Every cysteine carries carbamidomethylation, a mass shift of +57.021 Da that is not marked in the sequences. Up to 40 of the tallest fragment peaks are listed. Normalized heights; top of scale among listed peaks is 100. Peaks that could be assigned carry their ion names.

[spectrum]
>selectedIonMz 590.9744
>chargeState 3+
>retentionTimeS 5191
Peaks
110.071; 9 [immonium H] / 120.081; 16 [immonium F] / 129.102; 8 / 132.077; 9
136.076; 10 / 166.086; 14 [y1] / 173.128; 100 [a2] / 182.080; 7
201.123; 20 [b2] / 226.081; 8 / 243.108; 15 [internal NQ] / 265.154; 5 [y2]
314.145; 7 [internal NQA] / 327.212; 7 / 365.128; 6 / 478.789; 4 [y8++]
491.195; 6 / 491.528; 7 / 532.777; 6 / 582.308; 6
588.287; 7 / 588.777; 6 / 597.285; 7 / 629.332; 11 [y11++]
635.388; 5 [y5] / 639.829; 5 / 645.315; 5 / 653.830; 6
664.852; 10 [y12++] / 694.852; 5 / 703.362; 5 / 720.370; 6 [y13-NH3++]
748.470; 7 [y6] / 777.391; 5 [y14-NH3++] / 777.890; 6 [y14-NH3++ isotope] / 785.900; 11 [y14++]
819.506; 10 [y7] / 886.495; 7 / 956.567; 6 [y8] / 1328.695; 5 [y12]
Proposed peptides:
1. SLNQAADDHALRTIVF [0.99]
Chemical formula: C77H123N23O25
Intensity explained: 67%
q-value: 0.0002
Source protein: Dual specificity calcium/calmodulin-dependent 3',5'-cyclic nucleotide phosphodiesterase 1B (PDE1B, Q01064)
Residues: 170-185
Order not shown by the fragments: S1-L2, N3-Q4, A6-D8, R12-I14

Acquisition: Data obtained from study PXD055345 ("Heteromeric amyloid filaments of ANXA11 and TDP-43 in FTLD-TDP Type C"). In terms of species, the sample is from Homo sapiens. Sample conditions: material: prefrontal cortex, sarkosyl-insoluble filament extract; clinical group: FTLD-TDP type C; extract: sarkosyl-insoluble, chymotrypsin digest; fraction: 4. The protease used was chymotrypsin. Recorded with HCD fragmentation (instrument: Q Exactive Plus).